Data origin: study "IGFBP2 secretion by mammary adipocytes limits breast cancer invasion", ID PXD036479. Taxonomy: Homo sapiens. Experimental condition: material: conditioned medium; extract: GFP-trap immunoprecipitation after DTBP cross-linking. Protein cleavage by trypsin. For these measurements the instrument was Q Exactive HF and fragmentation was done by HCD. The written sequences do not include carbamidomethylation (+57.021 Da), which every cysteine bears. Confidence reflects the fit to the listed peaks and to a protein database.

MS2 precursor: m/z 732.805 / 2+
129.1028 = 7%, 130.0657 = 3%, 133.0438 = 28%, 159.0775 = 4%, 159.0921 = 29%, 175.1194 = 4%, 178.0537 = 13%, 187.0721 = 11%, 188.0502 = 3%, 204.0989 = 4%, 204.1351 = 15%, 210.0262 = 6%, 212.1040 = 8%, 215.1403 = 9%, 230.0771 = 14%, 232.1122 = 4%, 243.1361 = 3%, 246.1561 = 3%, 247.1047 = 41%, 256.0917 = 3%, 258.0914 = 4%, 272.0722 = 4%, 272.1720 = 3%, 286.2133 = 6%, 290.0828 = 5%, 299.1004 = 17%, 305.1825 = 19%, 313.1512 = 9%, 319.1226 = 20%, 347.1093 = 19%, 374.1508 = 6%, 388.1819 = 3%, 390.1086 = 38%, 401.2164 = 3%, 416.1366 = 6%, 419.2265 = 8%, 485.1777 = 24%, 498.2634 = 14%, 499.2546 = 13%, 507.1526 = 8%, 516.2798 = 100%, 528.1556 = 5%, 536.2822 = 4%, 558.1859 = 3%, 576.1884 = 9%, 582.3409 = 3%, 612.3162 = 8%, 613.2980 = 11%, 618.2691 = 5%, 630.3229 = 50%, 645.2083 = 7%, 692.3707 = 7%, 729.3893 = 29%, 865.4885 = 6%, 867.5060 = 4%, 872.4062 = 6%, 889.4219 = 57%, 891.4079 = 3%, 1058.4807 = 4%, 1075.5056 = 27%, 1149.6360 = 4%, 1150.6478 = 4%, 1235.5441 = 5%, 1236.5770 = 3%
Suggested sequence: (carb)-GECWCVNPNTGK (confidence 0.90)
Formula: C59H89N19O21S2
Calculated mass: 1463.5922 Da
Bond coverage: 9 of 11
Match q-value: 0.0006
Organism: Homo sapiens
Observed mass: 1463.595 Da
Residues the ladder does not order: G1-E2, G11-K12
Peak assignments:
- 129.10: y1-H2O
- 133.04: immonium C(cam)
- 159.08: internal TG
- 159.09: immonium W
- 204.14: y2
- 212.10: internal NP
- 230.08: b2
- 272.07: internal EC-H2O
- 290.08: internal EC
- 305.18: y3
- 313.15: internal PNT
- 374.15: internal CVN
- 390.11: b3
- 401.22: y4-H2O
- 419.23: y4
- 498.26: y5-H2O
- 499.25: y5-NH3
- 507.15: internal CWC
- 516.28: y5
- 576.19: b4
- 612.32: y6-H2O
- 613.30: y6-NH3
- 618.27: y10(2+)
- 630.32: y6
- 729.39: y7
- 889.42: y8
- 1058.48: y9-NH3
- 1075.51: y9
- 1235.54: y10